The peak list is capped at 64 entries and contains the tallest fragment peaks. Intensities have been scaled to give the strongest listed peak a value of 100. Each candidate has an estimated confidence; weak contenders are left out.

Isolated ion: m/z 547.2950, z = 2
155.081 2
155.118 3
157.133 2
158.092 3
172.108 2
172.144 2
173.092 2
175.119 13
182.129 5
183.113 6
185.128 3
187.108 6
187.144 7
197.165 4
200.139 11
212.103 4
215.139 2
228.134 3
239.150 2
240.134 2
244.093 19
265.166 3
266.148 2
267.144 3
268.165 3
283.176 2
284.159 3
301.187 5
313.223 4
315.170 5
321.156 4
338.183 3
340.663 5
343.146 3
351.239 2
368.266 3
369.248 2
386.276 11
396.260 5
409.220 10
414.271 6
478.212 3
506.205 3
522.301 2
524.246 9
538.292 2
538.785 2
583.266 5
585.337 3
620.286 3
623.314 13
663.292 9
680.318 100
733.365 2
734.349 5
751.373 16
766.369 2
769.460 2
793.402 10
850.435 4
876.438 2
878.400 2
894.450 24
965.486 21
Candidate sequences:
* KATIPGGMYR, probability 99%
Calculated monoisotopic mass: 1092.5750 Da
Matched intensity: 66%
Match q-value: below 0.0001
Neutral mass: 1092.575 Da
Stretches of unproven order: G6-M8
Explained peaks:
y6 680.318
y8 894.450
y9 965.486
y1 175.119
a4 386.276
b2 200.139
y7 793.402
y6-NH3 663.292
internal TI-CO 187.144
b4 414.271
b2-NH3 183.113
y5 583.266
b3 301.187
y6^2 340.663
b2-H2O 182.129
b4-H2O 396.260
y2-NH3 321.156
internal PGG 212.103
internal PGGM 343.146
b3-NH3 284.159
y2 338.183
internal IPG 268.165
internal PGGMY 506.205
y1-NH3 158.092
a2 172.144
internal PG 155.081
internal TI 215.139
b3-H2O 283.176
y8-H2O 876.438
p-NH3^2 538.785
internal AT 173.092
p-H2O^2 538.292

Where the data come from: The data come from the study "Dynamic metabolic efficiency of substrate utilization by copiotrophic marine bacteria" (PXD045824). The study covers Alteromonas macleodii and Ruegeria pomeroyi DSS-3. Conditions of this sample: strain: DSS-3; material: cells; medium: glucose + acetate. The digestion used trypsin. Spectra from Orbitrap Fusion.